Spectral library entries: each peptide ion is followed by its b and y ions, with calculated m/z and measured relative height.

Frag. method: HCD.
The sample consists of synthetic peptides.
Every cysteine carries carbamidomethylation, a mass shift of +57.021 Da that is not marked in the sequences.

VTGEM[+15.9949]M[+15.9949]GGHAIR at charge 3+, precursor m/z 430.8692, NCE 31
(610.342,100.0) y6
(545.742,87.5) y10(2+)
(452.710,76.2) y8(2+)
(596.266,67.0) y11(2+)
(175.119,55.5) y1
(201.123,46.3) b2
(359.240,44.2) y3
(757.377,36.1) y7
(288.203,27.7) y2
(496.299,26.5) y4
(553.320,24.4) y5
(517.231,18.9) y9(2+)
(379.192,17.9) y7(2+)
(904.413,7.0) y8
(305.675,6.0) y6(2+)
(248.653,4.2) y4(2+)
(277.164,2.1) y5(2+)

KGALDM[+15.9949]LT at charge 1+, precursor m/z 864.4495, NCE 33
(485.272,100.0) b5
(370.245,76.6) b4
(745.391,36.6) b7
(632.307,25.9) b6
(257.161,20.6) b3
(120.066,12.2) y1
(380.185,7.8) y3
(186.124,5.5) b2
(608.296,3.9) y5

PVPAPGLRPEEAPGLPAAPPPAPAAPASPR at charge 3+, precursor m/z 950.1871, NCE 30
(564.812,100.0) y12(2+)
(516.285,64.6) y11(2+)
(1128.616,64.6) y12
(1031.563,31.3) y11
(934.510,26.1) y10
(1720.938,17.8) b18
(766.421,16.7) y8
(1481.811,16.4) b15
(197.128,14.7) b2
(383.714,12.2) y8(2+)
(1326.716,12.0) y28(2+)
(1367.743,9.9) y15
(1368.727,9.4) b14
(294.181,7.9) b3
(527.294,7.0) y5
(825.454,6.1) b17(2+)
(741.409,6.1) b15(2+)
(600.330,6.0) y13(2+)
(1270.690,6.0) y14
(1242.672,5.9) y26(2+)
(1214.653,5.7) b12
(365.218,5.1) b4
(467.759,4.8) y10(2+)
(684.867,4.5) b14(2+)
(175.119,4.3) y1
(684.375,3.7) y15(2+)
(1143.616,2.9) b11
(598.331,2.6) y6
(272.172,2.5) y2
(1199.653,2.5) y13
(837.458,2.4) y9
(607.830,2.2) b12(2+)
(860.973,2.1) b18(2+)
(1649.901,2.0) b17
(789.936,2.0) b16(2+)

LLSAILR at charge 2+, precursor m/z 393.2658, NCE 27
(559.356,100.0) y5
(672.440,13.4) y6
(227.175,11.7) b2
(472.324,7.0) y4
(175.119,4.5) y1
(401.287,4.4) y3
(288.203,2.1) y2
(385.245,1.0) b4
(314.207,1.0) b3
(336.724,0.4) y6(2+)
(280.182,0.2) y5(2+)
(498.329,0.1) b5
(236.666,0.1) y4(2+)

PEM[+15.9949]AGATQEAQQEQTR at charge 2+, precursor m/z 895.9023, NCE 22
(1218.571,100.0) y10
(782.855,97.4) y14(2+)
(860.422,91.7) y7
(573.234,74.2) b6
(989.465,69.5) y8
(1117.523,65.3) y9
(1346.630,65.2) y12
(789.385,55.8) y6
(931.383,54.8) b9
(445.175,53.3) b4
(374.138,52.8) b3
(1417.667,47.3) y13
(661.326,46.6) y5
(533.268,43.6) y4
(802.340,39.6) b8
(404.225,36.3) y3
(1002.420,35.1) b10
(674.281,34.7) b7
(1130.478,34.1) b11
(1289.608,32.4) y11
(175.119,26.9) y1
(1258.537,24.6) b12
(1387.579,24.5) b13
(276.167,24.2) y2
(502.197,19.5) b5
(847.376,19.3) y15(2+)
(1515.638,16.4) b14
(1616.686,16.0) b15
(227.103,13.9) b2
(1564.702,6.1) y14

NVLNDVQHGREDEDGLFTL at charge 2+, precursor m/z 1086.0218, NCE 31
(896.416,100.0) b16(2+)
(839.874,81.6) b15(2+)
(214.119,73.4) b2
(1251.585,38.1) y11
(969.951,37.3) b17(2+)
(811.364,36.5) b14(2+)
(233.150,35.7) y2
(327.203,27.3) b3
(1388.644,26.8) y12
(556.273,25.0) b5
(689.329,21.1) b12(2+)
(783.400,18.3) b7
(979.466,16.4) y17(2+)
(1516.703,15.0) y13
(1377.651,14.5) b12
(753.850,14.5) b13(2+)
(1020.474,13.4) b18(2+)
(1506.693,12.5) b13
(655.341,12.4) b6
(920.458,12.2) b8

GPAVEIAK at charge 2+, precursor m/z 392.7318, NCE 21
(630.382,100.0) y6
(364.221,47.4) y7(2+)
(559.345,38.9) y5
(155.081,30.0) b2
(460.277,21.6) y4
(226.119,16.6) b3
(147.113,5.5) y1
(218.150,5.1) y2
(325.187,4.9) b4
(331.234,4.7) y3
(638.351,1.8) b7
(567.314,1.4) b6
(454.230,1.3) b5
(315.695,1.0) y6(2+)
(727.435,0.5) y7

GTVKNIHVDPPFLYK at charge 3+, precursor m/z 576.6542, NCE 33
(764.434,100.0) y6
(482.764,45.6) b9(2+)
(147.113,37.5) y1
(375.716,31.8) b7(2+)
(310.176,30.1) y2
(613.367,19.6) b6
(750.426,19.1) b7
(964.521,18.5) b9
(653.351,17.1) b12(2+)
(159.076,15.9) b2
(531.291,12.8) b10(2+)
(879.461,11.8) y7
(382.721,11.7) y6(2+)
(709.893,10.8) b13(2+)
(500.283,9.3) b5
(558.298,8.6) y9(2+)
(579.817,8.5) b11(2+)
(667.381,8.0) y5
(735.909,7.0) y12(2+)
(423.260,6.6) y3
(425.251,6.0) b8(2+)

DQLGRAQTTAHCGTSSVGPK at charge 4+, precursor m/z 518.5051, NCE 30
(609.976,100.0) y18(3+)
(572.281,65.0) y17(3+)
(244.093,26.9) b2
(515.243,11.6) y10(2+)
(892.419,8.4) y9
(732.389,7.2) y8
(651.809,7.1) y13(2+)
(301.187,5.1) y3
(601.285,5.1) y12(2+)
(147.113,3.8) y1
(574.320,3.5) y6
(675.367,3.1) y7
(244.166,3.0) y2
(550.761,2.6) y11(2+)
(446.713,2.5) y9(2+)
(553.274,2.4) y16(3+)
(590.297,1.7) b11(2+)
(357.177,1.5) b3
(487.287,1.4) y5
(1029.478,1.2) y10
(447.211,1.1) b12(3+)
(400.255,1.1) y4
(466.218,1.0) b13(3+)

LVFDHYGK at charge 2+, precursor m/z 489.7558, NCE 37
(766.352,100.0) y6
(504.257,72.6) y4
(367.198,72.2) y3
(619.283,39.0) y5
(213.160,37.0) b2
(865.420,27.1) y7
(204.134,23.8) y2
(147.113,15.6) y1
(383.680,12.1) y6(2+)
(433.214,5.0) y7(2+)
(252.632,1.7) y4(2+)
(612.314,1.6) b5
(310.145,1.4) y5(2+)

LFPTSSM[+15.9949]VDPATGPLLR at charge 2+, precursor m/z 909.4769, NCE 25
(779.401,100.0) y15(2+)
(824.499,14.0) y8
(939.526,6.6) y9
(852.935,5.1) y16(2+)
(1038.594,3.1) y10
(1557.794,2.8) y15
(555.361,2.8) y5
(261.160,2.8) b2
(1272.662,2.5) y12
(1359.694,2.5) y13
(994.455,2.2) b9
(656.409,1.9) y6
(879.428,1.8) b8
(1185.630,1.6) y11
(175.119,1.5) y1
(780.360,1.1) b7
(498.340,1.0) y4
(1460.741,1.0) y14
(680.350,0.7) y13(2+)
(546.292,0.7) b5
(459.260,0.7) b4
(730.874,0.5) y14(2+)
(633.324,0.5) b6
(1162.545,0.4) b11
(358.213,0.4) b3
(727.446,0.4) y7
(288.203,0.4) y2
(1263.593,0.4) b12
(1643.835,0.3) b16
(1320.614,0.2) b13
(593.318,0.2) y11(2+)
(636.834,0.1) y12(2+)
(1530.751,0.1) b15
(401.287,0.1) y3
(1091.508,0.1) b10
(1417.667,0.1) b14

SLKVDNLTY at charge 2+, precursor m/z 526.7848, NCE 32
(182.081,100.0) y1
(657.357,66.5) b6
(283.129,63.6) y2
(770.441,47.1) b7
(871.488,12.0) b8
(436.248,11.9) b8(2+)
(852.446,11.0) y7
(543.314,10.8) b5
(201.123,10.5) b2
(428.287,10.4) b4
(329.182,5.7) b6(2+)
(329.218,4.2) b3
(385.724,1.9) b7(2+)
(396.213,1.4) y3